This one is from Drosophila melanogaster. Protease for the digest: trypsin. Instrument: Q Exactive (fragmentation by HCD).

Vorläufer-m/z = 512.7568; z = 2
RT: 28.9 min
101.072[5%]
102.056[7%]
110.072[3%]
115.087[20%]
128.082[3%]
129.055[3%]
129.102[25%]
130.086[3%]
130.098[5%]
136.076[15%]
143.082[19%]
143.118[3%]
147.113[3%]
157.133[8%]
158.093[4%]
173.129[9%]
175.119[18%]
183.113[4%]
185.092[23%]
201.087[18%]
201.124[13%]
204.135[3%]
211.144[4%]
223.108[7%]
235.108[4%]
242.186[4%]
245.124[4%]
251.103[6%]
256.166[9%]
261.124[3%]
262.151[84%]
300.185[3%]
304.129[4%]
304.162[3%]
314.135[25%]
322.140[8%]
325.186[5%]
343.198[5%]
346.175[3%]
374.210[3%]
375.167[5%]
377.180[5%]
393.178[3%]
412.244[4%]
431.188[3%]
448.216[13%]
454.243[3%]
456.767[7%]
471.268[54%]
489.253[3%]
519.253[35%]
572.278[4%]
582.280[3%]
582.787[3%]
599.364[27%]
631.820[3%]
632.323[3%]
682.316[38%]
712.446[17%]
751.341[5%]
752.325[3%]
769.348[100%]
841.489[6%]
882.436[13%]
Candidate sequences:
  AAISYAADSR [high, 99%]
Mods: none
Intensity explained: 60%
Backbone bonds with an ion: 8 of 9
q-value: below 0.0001
Protein: Transient receptor potential cation channel protein painless (pain, Q9W0Y6)
Taxon: Drosophila melanogaster
Neutral mass: 1023.499 Da
Residues the ladder does not order: none
Labelled peaks: 769.35 (y7+), 262.15 (y2+), 682.32 (y6+), 519.25 (y5+), 115.09 (a2+), 143.08 (b2+), 175.12 (y1+), 136.08 (imm Y), 448.22 (y4+), 882.44 (y8+), 201.12 (internal IS), 256.17 (b3+), 173.13 (internal IS-CO), 322.14 (internal SYA), 223.11 (internal SY-CO), 251.10 (internal SY), 751.34 (y7-H2O+), 325.19 (b4-H2O+), 377.18 (y3+), 343.20 (b4+), 235.11 (internal YA), 183.11 (internal IS-H2O), 245.12 (y2-NH3+), 158.09 (y1-NH3+), 304.13 (internal SYA-H2O), 393.18 (internal SYAA), 752.33 (y7-NH3+), 431.19 (y4-NH3+)